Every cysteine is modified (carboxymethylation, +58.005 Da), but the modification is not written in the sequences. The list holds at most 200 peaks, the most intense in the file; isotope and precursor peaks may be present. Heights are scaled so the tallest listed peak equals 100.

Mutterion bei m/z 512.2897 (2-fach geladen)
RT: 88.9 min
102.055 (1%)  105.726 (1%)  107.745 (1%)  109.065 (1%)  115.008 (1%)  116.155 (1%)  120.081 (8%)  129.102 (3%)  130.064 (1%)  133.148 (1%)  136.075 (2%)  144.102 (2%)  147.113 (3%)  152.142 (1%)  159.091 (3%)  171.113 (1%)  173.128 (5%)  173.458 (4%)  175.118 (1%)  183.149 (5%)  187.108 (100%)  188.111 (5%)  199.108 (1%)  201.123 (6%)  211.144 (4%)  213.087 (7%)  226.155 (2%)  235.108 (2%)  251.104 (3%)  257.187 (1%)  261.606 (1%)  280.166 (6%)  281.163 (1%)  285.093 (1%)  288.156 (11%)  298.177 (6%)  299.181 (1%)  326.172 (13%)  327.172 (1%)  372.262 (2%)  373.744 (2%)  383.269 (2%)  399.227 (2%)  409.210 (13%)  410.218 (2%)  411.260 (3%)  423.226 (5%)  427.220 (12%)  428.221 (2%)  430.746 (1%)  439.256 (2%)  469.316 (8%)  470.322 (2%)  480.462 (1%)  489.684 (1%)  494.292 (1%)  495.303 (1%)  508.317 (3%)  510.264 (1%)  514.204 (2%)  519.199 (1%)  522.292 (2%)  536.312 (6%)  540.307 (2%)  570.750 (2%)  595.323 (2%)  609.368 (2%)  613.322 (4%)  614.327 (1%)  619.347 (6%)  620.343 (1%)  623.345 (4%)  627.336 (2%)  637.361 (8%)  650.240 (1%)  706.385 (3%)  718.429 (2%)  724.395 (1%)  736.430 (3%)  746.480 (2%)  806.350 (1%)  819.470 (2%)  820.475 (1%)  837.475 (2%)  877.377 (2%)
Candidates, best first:
* ISPLPDITPA (99%)
Modified residues: none | Theoretical neutral mass: 1022.5648 Da | Explained intensity: 67% | Cleavages seen: 7 of 9 | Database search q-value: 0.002 | Termini: one end was not made by the enzyme | Order taken from the database: I1-S2, P9-A10
What each peak is:
  187.11 y2
  326.17 int LPD
  427.22 int PDIT
  288.16 y3
  637.36 int PLPDIT
  213.09 int PD
  280.17 b3-H2O
  298.18 b3
  201.12 b2
  536.31 int PLPDI
  173.13 a2
  188.11 y2 isotope
  423.23 int PLPD
  183.15 int PL-CO
  211.14 int PL
  623.35 b6
  613.32 y6
  411.26 b4
  508.32 b5
  736.43 b7
  819.47 b8-H2O
  837.48 b8
  428.22 int PDIT isotope
  383.27 a4
  439.26 int LPDI
  718.43 b7-H2O
  820.48 b8-H2O isotope
  614.33 y6 isotope
  299.18 b3 isotope
  199.11 int TP
  327.17 int LPD isotope
  171.11 int TP-CO

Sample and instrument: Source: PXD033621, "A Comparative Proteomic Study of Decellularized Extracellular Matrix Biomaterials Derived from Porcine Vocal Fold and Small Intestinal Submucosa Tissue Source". This one is from Sus scrofa. Conditions of this sample: material: vocal fold; treatment: decellularized. Enzymatic digestion was performed using trypsin. Instrument used: Orbitrap Fusion.